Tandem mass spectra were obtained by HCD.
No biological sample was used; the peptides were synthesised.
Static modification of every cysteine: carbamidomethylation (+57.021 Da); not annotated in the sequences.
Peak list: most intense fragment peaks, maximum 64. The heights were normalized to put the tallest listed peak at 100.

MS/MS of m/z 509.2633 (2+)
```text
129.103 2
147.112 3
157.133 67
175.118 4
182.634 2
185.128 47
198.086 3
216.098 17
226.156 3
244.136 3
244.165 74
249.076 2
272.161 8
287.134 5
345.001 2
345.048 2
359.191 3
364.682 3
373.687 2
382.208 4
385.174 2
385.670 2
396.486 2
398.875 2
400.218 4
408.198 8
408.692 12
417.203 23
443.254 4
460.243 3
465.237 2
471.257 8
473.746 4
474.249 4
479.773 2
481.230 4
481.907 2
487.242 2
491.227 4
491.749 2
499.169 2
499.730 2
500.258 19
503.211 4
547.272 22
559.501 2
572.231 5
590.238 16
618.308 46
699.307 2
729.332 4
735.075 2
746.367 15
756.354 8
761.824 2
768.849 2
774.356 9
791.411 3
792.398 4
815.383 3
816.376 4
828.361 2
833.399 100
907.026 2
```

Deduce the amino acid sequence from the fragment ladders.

Precursor (2+) at m/z 509.2633: neutral mass 1016.512 Da.

The y series goes from the C-terminus, and its starting value is water plus a proton (19.018):
y1 147.112: +128.094 = K
y2 244.165: +97.053 = P
y3 359.191: +115.026 = D
y4 460.243: +101.052 = T
y5 547.272: +87.029 = S
y6 618.308: +71.036 = A
y7 746.367: +128.059 = Q
y8 833.399: +87.032 = S
Subtract the last y ion from the whole peptide (MH+): 184.12 = a gap (could be A + L/I, in either order)

b series, reading in from the N-terminus, initial value a proton (1.007):
b2 185.128: +184.121 = a gap (could be A + L/I, in either order)
b3 272.161: +87.033 = S
b4 400.218: +128.057 = Q
b5 471.257: +71.039 = A
b ion 774.356: +303.099 = residues left unassigned
MH+ less water exceeds the last b ion by 225.15, corresponding to a gap (could be K + P, in either order)

Result: [184.121]SQASTDPK, incomplete where a mass is shown.

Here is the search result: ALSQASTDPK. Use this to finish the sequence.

184.121: AL, 184.121 by calculation
Total: 1016.514 Da calculated, 1016.512 Da from the precursor.

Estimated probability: 0.99
Fragment ions: y1-H2O (129.103), y1 (147.112), a2 (157.133), b2 (185.128), SQ-H2O internal (198.086), SQ internal (216.098), y2-H2O (226.156), y2 (244.165), b3 (272.161), SQA internal (287.134), y3 (359.191), y7-H2O++ (364.682), y7++ (373.687), b4-H2O (382.208), b4 (400.218), y8-H2O++ (408.198), y8-NH3++ (408.692), y8++ (417.203), y4 (460.243), y9-NH3++ (465.237), b5 (471.257), y9++ (473.746), y9++ iso1 (474.249), precursor-H2O++ (500.258), y5 (547.272), y6 (618.308), y7 (746.367), b8-H2O (756.354), b8 (774.356), y8-H2O (815.383), y8-NH3 (816.376), y8 (833.399)